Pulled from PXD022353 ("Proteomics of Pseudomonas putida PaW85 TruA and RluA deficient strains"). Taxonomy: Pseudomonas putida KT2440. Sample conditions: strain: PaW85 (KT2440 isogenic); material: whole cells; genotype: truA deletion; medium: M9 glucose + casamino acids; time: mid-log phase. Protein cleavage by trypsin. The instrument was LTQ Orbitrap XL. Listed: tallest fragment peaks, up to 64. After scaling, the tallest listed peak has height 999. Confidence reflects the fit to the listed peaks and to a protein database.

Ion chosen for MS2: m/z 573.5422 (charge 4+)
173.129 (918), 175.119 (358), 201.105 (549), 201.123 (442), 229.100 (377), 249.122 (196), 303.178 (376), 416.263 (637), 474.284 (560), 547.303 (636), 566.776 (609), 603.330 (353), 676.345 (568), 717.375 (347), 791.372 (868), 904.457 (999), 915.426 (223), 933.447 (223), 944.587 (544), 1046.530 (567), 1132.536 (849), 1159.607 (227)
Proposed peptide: RFGLEGGESLIPMLDEMIQR
Posterior probability: 0.99
Chemical formula: C99H163N27O31S2; Theoretical neutral mass: 2290.1450 Da; Intensity explained: 94%; Cleavages seen: 13 of 19; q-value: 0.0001; Taxon: Pseudomonas putida; Neutral mass: 2290.140 Da
Peak labels: {"internal SL-CO": 173.13, "y1": 175.12, "internal PM-CO": 201.11, "internal SL": 201.12, "internal PM": 229.10, "y2": 303.18, "y3": 416.26, "b4": 474.28, "y4": 547.30, "y9++": 566.78, "b5": 603.33, "y5": 676.35, "b7": 717.38, "y6": 791.37, "y7": 904.46, "b9-H2O": 915.43, "b9": 933.45, "b10": 1046.53, "y9": 1132.54, "b11": 1159.61}